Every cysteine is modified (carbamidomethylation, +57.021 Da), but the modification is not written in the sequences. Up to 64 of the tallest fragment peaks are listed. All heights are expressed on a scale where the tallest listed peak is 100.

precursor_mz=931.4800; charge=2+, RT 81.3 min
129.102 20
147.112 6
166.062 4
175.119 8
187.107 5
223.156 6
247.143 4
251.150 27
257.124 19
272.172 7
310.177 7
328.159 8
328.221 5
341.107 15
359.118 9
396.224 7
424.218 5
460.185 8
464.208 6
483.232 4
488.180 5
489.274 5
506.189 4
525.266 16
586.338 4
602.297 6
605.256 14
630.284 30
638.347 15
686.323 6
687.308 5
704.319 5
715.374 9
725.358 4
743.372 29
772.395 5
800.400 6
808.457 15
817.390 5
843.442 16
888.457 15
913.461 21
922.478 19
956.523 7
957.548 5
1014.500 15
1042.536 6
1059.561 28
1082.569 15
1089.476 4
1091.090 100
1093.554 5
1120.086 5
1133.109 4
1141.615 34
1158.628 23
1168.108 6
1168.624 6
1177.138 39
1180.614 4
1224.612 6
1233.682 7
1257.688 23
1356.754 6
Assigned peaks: y1+ +K at 147.112, y2+ +Y at 310.177, y3+ +N at 424.218, y4+ +T at 525.266, y5+ +I at 638.347, y7+ +GI at 808.457, y9+ +HN at 1059.561, y10+ +V at 1158.628, y11+ +V at 1257.688, y12+ +V at 1356.754, b3+ +END at 359.118, b4+ +F at 506.189, b5+ +V at 605.256, b6+ +V at 704.319, b11+ at 1224.612, y1-H2O+ at 129.102, y9-NH3+ at 1042.536, y10-NH3+ at 1141.615, b3-H2O+ at 341.107, b4-H2O+ at 488.180, b6-H2O+ at 686.323, b6-NH3+ at 687.308, parent-H2O++ at 922.478, IIT internal at 328.221
Top candidate: ENDFVVVHNGIITNYK
Reliability: 0.99
Modifications: none; Molecular formula: C84H128N22O26; Protein: glutamine--fructose-6-phosphate transaminase (isomerizing) (NEMVEDRAFT_v1g175439, A7SXV0); Protein's organism: Nematostella vectensis; Measured neutral mass: 1860.945 Da; Residues the ladder does not order: E1-D3, H8-N9, G10-I11

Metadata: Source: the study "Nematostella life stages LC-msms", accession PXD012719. Origin (species): Nematostella vectensis. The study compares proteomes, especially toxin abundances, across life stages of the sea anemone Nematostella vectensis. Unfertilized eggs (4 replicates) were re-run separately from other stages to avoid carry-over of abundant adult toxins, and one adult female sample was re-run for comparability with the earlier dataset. Protein cleavage by trypsin. The peptide ions were fragmented by HCD; the mass spectrometer was Q Exactive.